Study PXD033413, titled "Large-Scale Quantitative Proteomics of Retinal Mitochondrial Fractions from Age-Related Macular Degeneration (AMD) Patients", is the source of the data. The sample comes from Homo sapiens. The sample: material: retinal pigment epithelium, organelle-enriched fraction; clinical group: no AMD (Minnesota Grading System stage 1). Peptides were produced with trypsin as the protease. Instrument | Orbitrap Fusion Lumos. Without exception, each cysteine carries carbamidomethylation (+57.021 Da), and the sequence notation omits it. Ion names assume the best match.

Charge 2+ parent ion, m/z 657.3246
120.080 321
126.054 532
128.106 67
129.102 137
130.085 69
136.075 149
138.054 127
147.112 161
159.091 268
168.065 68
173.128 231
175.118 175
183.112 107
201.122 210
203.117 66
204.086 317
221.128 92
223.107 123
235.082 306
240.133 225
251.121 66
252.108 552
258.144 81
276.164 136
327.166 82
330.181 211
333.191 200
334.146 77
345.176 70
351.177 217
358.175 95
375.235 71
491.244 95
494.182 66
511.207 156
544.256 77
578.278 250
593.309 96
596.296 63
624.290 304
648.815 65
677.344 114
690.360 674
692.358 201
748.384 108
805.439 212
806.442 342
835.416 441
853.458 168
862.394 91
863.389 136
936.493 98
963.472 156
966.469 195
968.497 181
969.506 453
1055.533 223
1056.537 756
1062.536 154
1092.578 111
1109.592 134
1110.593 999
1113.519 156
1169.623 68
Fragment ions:
y1	147.112
y2	333.191
y4	593.309
y5	690.360
y7	963.472
y8	1062.536
b2	252.108
b3	351.177
b4	511.207
b5	624.290
y1-H2O	129.102
y1-NH3	130.085
b2-NH3	235.082
b3-NH3	334.146
b4-NH3	494.182
a5	596.296
prec-NH3²⁺	648.815
int. PPY	358.175
int. PPYW	544.256
imm(Y)	136.075
imm(W)	159.091
Possible identities:
1) NHVCIPPYWK (confidence 99%)
Modified residues: only the fixed ones | Monoisotopic mass: 1312.6387 Da | Share of listed intensity explained: 31% | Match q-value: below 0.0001 | Taxon: Homo sapiens | Neutral mass: 1312.635 Da | Residues whose order the peaks leave open: N1-H2, P7-Y8